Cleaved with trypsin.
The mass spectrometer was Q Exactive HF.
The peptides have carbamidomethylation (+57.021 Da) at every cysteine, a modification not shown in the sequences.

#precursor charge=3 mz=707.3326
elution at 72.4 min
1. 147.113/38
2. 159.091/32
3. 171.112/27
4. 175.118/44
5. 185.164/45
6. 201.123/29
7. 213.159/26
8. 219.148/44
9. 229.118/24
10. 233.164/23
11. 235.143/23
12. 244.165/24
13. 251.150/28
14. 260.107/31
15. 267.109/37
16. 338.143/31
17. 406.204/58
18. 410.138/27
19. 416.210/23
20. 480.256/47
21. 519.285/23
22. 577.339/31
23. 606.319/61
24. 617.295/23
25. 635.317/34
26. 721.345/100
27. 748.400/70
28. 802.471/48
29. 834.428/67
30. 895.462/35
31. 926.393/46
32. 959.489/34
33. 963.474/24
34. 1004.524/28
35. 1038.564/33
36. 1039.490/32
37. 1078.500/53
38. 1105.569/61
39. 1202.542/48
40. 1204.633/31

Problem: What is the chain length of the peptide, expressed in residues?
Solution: 19 residues.

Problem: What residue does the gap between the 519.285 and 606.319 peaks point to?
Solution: They sit 87.034 apart, and that matches serine (S) (residue mass 87.032).

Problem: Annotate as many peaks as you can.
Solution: 721.345 -> y7; 748.400 -> b7; 834.428 -> y8; 606.319 -> y6; 406.204 -> y4; 1078.500 -> y10; 175.118 -> y1; 267.109 -> b2; 895.462 -> b8; 635.317 -> b6; 338.143 -> b3; 201.123 -> internal SI; 410.138 -> internal FM(+15.99)D; 171.112 -> internal IG; 963.474 -> y9; 229.118 -> internal ID; 519.285 -> y5; 617.295 -> b6-H2O

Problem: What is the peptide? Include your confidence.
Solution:
1) EHAPSIIFM(+15.99)DEIDSIGSSR | probable

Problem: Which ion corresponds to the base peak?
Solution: At m/z 721.345 the ion is y7, which denotes the last 7 residues (DSIGSSR), charge 1+.

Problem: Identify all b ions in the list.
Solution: b2, b3, b6, b7 and b8.